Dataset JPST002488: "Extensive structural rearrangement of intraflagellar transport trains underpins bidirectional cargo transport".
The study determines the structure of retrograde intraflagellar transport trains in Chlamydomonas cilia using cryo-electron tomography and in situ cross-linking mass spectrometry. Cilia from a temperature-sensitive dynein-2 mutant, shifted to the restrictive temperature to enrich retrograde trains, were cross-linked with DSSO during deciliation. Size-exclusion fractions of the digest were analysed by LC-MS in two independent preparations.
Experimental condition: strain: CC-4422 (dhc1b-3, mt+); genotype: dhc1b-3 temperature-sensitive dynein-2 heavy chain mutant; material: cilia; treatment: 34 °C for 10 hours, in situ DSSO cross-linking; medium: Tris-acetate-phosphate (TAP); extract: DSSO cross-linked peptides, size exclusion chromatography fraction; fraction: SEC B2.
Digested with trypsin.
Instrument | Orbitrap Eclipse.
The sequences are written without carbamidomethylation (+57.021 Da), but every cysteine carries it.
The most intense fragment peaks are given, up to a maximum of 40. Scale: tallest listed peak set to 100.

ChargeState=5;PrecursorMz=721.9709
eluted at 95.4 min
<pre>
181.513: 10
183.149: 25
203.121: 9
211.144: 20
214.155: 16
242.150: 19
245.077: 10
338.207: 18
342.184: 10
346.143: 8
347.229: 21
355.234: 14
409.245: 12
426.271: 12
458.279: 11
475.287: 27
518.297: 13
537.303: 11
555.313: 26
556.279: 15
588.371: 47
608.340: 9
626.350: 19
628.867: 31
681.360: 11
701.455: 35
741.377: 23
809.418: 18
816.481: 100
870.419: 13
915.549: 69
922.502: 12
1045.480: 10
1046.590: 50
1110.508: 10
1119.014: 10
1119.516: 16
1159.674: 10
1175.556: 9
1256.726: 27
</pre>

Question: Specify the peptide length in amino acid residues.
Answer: The peptide has 31 residues.

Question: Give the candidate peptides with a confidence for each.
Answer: QILAEADENDDDVIQYKEFLPIMVDILQSIK
Posterior probability: 0.99

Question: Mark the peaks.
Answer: 347.229 [y3], 475.287 [y4], 588.371 [y5], 701.455 [y6], 816.481 [y7], 915.549 [y8], 458.279 [y8^2+], 1046.590 [y9], 1159.674 [y10], 1256.726 [y11], 628.867 [y11^2+], 242.150 [b2], 355.234 [b3], 426.271 [b4], 555.313 [b5], 626.350 [b6], 741.377 [b7], 870.419 [b8], 1045.480 [b18^2+], 1119.014 [b19^2+], 1175.556 [b20^2+], 338.207 [b3-NH3], 409.245 [b4-NH3], 537.303 [b5-H2O], 608.340 [b6-H2O], 1110.508 [b19-NH3^2+], 214.155 [a2], 183.149 [int LP-CO], 211.144 [int LP], 245.077 [int DE], 342.184 [int PIM], 346.143 [int MVD], 518.297 [int KEFL], 556.279 [int PIMVD], 1119.516 [b19^2+ M+1]